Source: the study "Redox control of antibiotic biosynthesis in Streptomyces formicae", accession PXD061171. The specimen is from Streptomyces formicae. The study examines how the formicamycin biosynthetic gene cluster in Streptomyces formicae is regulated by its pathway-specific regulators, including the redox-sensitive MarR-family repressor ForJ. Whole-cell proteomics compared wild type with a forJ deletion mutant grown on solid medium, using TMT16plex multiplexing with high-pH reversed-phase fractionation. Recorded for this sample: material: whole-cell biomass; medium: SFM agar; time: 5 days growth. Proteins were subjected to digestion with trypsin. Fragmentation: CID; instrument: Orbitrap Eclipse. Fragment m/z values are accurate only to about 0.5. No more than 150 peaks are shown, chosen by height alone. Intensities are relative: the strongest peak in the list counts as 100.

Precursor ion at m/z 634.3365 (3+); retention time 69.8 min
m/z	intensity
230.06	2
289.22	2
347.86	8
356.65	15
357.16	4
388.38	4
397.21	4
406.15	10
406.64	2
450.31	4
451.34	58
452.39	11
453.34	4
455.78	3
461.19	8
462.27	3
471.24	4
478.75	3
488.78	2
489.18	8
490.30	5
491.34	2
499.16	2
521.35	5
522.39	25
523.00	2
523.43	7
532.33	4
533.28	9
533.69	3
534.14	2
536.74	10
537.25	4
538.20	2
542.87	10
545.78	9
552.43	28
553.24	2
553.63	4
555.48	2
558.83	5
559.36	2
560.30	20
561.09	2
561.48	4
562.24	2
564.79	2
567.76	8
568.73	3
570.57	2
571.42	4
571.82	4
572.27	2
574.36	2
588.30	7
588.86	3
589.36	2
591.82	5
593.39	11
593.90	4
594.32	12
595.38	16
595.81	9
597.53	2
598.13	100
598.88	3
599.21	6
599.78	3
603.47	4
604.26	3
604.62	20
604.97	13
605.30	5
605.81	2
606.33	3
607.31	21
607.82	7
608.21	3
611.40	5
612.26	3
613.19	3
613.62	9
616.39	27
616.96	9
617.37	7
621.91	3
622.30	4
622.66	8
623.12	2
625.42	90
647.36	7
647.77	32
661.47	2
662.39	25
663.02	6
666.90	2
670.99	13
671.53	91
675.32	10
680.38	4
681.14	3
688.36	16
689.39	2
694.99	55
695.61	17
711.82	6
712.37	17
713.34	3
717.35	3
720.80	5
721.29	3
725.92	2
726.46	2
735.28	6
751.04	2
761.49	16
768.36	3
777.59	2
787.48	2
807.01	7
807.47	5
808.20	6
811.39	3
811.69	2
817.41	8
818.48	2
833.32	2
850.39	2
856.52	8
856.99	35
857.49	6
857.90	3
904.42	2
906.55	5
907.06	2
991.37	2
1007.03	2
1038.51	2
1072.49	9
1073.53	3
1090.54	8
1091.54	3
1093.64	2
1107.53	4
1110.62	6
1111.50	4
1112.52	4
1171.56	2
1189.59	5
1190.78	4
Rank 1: FAELVGAESSVVC[Carbamidomethyl]TK[TMTpro] (confident, 99%)
Mass error: -3.1 ppm; Bonds covered: 9 of 14; Source protein: Probable subtilase-type protease inhibitor (sti, A0A291Q0S2)
Annotated peaks:
y3++	356.65
y4++	406.15
y1	451.34
y1 M+1	452.39
b4	461.19
b4 M+1	462.27
b11-H2O++	536.74
y7++	542.87
b11++	545.78
y2	552.43
y2 M+1	553.24
b5	560.30
b12++	595.38
y8++	607.31
y10-H2O++	662.39
y10++	671.53
b13++	675.32
b7	688.36
b7 M+1	689.39
y3	712.37
y3 M+1	713.34
y4	811.39
b8	817.41
b8 M+1	818.48
b9	904.42
b11-H2O	1072.49
b11-H2O M+1	1073.53
b11	1090.54
b11 M+1	1091.54
b12	1189.59
b12 M+1	1190.78